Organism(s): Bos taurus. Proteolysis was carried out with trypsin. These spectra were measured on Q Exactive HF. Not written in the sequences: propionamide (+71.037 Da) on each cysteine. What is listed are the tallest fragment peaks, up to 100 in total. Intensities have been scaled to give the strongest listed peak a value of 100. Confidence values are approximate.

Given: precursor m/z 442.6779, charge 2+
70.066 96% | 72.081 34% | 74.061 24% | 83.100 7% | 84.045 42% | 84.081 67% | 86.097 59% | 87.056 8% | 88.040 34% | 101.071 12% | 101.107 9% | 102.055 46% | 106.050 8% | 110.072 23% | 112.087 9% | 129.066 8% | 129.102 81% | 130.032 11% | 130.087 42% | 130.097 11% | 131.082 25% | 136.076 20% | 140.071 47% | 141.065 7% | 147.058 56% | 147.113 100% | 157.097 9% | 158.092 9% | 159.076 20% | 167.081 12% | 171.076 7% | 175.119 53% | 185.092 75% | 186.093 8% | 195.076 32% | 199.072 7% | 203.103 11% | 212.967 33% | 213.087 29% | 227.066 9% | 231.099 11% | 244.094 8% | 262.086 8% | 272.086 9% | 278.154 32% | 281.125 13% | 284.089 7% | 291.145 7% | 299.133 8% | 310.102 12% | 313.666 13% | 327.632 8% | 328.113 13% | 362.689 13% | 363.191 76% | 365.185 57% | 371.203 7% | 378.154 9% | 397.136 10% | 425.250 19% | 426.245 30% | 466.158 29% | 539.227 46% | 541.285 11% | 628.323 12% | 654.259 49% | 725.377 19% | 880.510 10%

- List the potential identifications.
  ETDCSMK
Certainty: 99%
Competing matches: none found

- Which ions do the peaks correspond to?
  74.061 immonium T, 84.045 immonium E-H2O, 84.081 immonium K-NH3, 88.040 immonium D, 101.107 immonium K, 102.055 a1+, 129.102 y1-H2O+, 130.087 y1-NH3+, 147.113 y1+, 203.103 a2+, 213.087 b2-H2O+, 231.099 b2+, 278.154 y2+, 327.632 y5++, 328.113 b3-H2O+, 365.185 y3+, 378.154 y6++, 539.227 y4+, 654.259 y5+

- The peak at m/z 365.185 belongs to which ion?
  Ion: y3+. m/z: 365.185. Corresponds to the last 3 residues (SMK), charge 1+.

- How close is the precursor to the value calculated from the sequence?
  The calculated m/z comes out at 442.6781, for an error of -0.3 ppm.